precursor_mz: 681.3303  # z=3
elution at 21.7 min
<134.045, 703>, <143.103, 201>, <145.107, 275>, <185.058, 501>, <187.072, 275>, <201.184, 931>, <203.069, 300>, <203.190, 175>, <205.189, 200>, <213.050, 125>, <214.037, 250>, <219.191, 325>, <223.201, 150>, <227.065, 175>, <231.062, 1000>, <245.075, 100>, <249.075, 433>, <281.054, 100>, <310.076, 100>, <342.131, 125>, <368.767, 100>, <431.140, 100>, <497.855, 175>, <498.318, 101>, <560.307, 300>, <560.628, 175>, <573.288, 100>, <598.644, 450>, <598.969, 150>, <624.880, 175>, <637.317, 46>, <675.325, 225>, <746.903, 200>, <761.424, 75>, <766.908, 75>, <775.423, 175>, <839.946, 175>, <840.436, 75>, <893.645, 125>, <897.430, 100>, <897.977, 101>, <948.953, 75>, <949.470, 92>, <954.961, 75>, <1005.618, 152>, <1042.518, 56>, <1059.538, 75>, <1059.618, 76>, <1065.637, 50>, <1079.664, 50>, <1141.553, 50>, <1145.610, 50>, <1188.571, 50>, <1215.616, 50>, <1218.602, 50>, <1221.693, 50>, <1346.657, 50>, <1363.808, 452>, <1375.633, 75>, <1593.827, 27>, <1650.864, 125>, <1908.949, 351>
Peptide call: (itraq8)-K(itraq8)REPEDEGEDDD [very strong]
Modified residues: an iTRAQ 8-plex tag on the N-terminus and an iTRAQ 8-plex tag on K1
Elemental formula: C69[13C]14H132N22[15N]2O35
Monoisotopic mass: 2040.9697 Da
Precursor mass error: -0.3 ppm
Intensity explained: 34%
Cleavages seen: 6 of 11
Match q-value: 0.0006
Protein match: Acidic leucine-rich nuclear phosphoprotein 32 family member A (ANP32A, P39687)
Observed mass: 2040.969 Da
Residues whose order the peaks leave open: K1-E5, D6-E7
Matched peaks:
  231.062 y2-H2O
  134.045 y1
  249.075 y2
  1908.949 b11
  675.325 precursor-H2O³⁺
  746.903 b7²⁺
  839.946 b9²⁺
  624.880 b5²⁺
  775.423 b8²⁺
  1005.618 b3-NH3
  342.131 PED internal
  431.140 EDEG internal
  766.908 b8-NH3²⁺
  954.961 b11²⁺

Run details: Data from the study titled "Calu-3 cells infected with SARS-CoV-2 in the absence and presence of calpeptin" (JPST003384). Taxon: Homo sapiens. Sample conditions: strain: Calu-3; material: cells. Enzyme used for proteolysis: trypsin. Tandem mass spectra were obtained on TripleTOF 5600.